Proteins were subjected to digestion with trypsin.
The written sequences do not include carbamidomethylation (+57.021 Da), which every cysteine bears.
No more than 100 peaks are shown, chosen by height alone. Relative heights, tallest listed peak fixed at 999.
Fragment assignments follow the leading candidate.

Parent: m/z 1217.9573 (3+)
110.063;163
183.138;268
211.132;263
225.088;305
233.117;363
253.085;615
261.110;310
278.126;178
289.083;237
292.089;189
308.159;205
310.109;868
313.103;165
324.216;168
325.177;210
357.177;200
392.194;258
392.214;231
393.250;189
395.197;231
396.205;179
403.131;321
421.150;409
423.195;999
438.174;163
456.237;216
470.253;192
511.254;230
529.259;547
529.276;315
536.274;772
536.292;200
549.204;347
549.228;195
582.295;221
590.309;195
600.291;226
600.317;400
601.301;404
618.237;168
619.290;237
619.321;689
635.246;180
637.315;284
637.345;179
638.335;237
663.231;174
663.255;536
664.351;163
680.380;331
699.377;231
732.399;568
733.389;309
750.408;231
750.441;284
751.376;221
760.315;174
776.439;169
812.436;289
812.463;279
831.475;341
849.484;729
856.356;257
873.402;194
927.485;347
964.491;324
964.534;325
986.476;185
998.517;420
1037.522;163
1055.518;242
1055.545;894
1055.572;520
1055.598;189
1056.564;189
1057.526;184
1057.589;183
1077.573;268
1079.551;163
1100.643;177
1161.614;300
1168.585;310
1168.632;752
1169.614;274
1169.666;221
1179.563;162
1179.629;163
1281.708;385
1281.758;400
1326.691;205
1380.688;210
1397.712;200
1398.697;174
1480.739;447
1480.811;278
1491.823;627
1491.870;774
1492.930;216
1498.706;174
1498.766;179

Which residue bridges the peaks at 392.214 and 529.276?
The difference is 137.062, which corresponds to histidine (H), residue mass 137.059.

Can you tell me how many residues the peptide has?
34 residues long.

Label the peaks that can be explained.
y4 at 392.214, y5 at 529.276, y6 at 600.317, y7 at 699.377, y8 at 812.463, y9 at 927.485, y10 at 998.517, y11 at 1055.545, y12 at 1168.632, y13 at 1281.708, y15 at 1491.870, y20(2+) at 1077.573, b3 at 310.109, b4 at 423.195, b5 at 536.274, b7 at 750.408, b8 at 849.484, b9 at 964.491, b11(2+) at 590.309, b12 at 1326.691, b13 at 1397.712, b14 at 1498.766, y5-H2O at 511.254, y6-H2O at 582.295, y11-H2O at 1037.522, b6-H2O at 619.321, b7-H2O at 732.399, b8-H2O at 831.475, b13-NH3 at 1380.688, b14-H2O at 1480.739, int(LGAD) at 357.177, int(PYCQN) at 663.255

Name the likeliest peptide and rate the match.
DHGLLTIVDNTFATPYCQNPLLLGADIVAHSGTK
Est. probability: 99%

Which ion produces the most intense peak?
The ion at m/z 423.195 is b4, corresponding to the first 4 residues (DHGL), charge 1+.

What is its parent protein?
Cystathionine gamma-synthase (HK440_01460, A0AAE7AQM3, Helicobacter pylori), residues 162 to 195 (other genes whose proteins hold it: 2).

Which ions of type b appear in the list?
b3, b4, b5, b7, b8, b9, b11, b12, b13 and b14.